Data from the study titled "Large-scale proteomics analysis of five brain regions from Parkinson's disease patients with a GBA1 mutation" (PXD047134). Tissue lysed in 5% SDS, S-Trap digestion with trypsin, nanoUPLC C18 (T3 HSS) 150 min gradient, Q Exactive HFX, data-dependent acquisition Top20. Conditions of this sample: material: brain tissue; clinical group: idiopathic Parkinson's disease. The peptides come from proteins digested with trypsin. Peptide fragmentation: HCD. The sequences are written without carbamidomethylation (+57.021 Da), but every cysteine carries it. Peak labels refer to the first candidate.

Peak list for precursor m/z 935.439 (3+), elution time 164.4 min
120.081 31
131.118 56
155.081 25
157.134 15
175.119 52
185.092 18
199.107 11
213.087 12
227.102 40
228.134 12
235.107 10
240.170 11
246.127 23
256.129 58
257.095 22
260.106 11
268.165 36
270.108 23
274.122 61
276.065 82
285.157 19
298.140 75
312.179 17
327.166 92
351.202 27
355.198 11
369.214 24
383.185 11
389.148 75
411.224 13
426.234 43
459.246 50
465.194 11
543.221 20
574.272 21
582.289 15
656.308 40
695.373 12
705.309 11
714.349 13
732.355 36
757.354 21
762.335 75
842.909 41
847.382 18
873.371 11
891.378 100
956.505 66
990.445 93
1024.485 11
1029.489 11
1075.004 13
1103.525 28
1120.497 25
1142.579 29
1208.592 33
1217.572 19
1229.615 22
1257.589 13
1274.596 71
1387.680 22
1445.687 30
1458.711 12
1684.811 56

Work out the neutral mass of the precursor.
With 1.00728 as the proton mass, (m/z − 1.00728) × 3 = 2803.295 Da.

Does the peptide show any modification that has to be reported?
None.

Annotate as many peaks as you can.
175.12 -> y1 | 312.18 -> y2 | 459.25 -> y3 | 574.27 -> y4 | 705.31 -> y5 | 762.34 -> y6 | 891.38 -> y7 | 990.45 -> y8 | 1103.53 -> y9 | 1274.60 -> y11 | 1387.68 -> y12 | 1458.71 -> y13 | 1684.81 -> y15 | 842.91 -> y15++ | 1024.49 -> y18++ | 1075.00 -> y19++ | 1208.59 -> y22++ | 274.12 -> b2 | 389.15 -> b3 | 543.22 -> b5 | 656.31 -> b6 | 757.35 -> b7 | 1120.50 -> b10 | 873.37 -> y7-H2O | 246.13 -> a2 | 155.08 -> int PG | 185.09 -> int DP-CO | 199.11 -> int EP-CO | 213.09 -> int DP | 227.10 -> int EP | 228.13 -> int NL | 235.11 -> int SF | 268.17 -> int PGL | 270.11 -> int DPG | 276.07 -> int CD | 285.16 -> int LGN | 298.14 -> int PEA | 369.21 -> int PGLT | 411.22 -> int PEAL | 582.29 -> int PEALGN | 120.08 -> imm(F)

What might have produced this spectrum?
ICDPGLTSFEPEALGNLVEGMDFHR (confidence 99%)

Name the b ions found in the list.
b2, b3, b5, b6, b7 and b10.